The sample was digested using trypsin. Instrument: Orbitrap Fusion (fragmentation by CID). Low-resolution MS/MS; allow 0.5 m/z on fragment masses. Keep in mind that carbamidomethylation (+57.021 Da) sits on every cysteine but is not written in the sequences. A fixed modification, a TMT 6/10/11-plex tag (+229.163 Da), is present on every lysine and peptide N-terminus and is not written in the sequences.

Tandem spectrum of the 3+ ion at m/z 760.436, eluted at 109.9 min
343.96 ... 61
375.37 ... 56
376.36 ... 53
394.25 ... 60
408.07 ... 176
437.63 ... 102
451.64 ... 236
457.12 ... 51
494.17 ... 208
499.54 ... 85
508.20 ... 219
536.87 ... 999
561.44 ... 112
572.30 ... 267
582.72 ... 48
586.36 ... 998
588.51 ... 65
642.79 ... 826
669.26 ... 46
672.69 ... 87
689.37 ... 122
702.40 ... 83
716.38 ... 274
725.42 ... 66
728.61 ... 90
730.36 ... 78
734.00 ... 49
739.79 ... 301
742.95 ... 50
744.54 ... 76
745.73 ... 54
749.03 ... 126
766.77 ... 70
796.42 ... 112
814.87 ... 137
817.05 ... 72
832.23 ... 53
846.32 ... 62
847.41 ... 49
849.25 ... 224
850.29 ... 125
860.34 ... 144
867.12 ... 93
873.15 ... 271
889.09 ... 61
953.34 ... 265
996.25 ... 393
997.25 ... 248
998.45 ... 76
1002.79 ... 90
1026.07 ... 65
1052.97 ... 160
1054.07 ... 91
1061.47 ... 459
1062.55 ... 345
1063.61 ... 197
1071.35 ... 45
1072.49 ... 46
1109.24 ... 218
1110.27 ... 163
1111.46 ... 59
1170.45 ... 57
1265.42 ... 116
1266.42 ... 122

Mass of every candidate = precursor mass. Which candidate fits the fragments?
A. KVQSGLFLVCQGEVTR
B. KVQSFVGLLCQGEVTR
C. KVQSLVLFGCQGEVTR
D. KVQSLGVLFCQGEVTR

Answer: D, KVQSLGVLFCQGEVTR. Matched b and y ions: 17 for A, 15 for B, 17 for C and 23 for D.

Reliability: 99%
Annotated peaks: {"451.64": "b4(2+)", "508.20": "b5(2+)", "586.36": "b7(2+)", "642.79": "b8(2+)", "669.26": "b2-17", "689.37": "y6", "716.38": "b9(2+)", "796.42": "b3-18 or b10(2+)", "832.23": "y7-17", "849.25": "y7", "850.29": "y7+i", "860.34": "b11(2+)", "953.34": "b13(2+)", "996.25": "y8", "997.25": "y8+i", "1002.79": "b14(2+)", "1052.97": "b15(2+)", "1109.24": "y9", "1110.27": "y9+i", "1170.45": "b7", "1265.42": "y11"}